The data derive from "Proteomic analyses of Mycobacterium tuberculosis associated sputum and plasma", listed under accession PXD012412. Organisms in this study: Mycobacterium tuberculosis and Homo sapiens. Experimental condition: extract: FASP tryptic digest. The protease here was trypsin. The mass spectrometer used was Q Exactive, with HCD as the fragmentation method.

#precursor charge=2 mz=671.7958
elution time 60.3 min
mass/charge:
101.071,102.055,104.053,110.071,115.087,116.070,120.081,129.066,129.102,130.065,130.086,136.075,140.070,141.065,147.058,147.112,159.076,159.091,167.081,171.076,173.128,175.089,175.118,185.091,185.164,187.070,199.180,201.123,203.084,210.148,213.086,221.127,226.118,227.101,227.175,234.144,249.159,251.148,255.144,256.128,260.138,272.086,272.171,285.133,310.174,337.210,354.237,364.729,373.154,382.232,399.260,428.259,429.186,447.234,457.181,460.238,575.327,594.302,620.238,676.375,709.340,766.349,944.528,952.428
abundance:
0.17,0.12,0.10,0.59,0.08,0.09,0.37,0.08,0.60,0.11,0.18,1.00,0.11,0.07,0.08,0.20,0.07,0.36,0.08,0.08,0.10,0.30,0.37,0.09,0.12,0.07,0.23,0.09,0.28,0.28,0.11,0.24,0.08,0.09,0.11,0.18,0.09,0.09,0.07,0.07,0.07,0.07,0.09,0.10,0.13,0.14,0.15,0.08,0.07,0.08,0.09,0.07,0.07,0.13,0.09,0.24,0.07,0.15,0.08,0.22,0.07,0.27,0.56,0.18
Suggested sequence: VCSTWGDFHYK (99%)
Modifications: none
Matched intensity: 45%
Backbone bonds with an ion: 7 of 10
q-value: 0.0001
From protein: Mucin-5B (MUC5B, Q9HC84)
Protein positions: 76-86
Order not fixed by the main ion series: V1-C2, S3-T4, G6-D7
Peak annotations: {"Imm-H": 110.071, "Imm-F": 120.081, "y1-H2O": 129.102, "y1-NH3": 130.086, "Imm-Y": 136.075, "y1": 147.112, "Imm-W": 159.091, "a2": 175.089, "b2": 203.084, "y2": 310.174, "b4-H2O": 373.154, "y3": 447.234, "internal GDFH": 457.181, "y4": 594.302, "y6": 766.349, "y7": 952.428}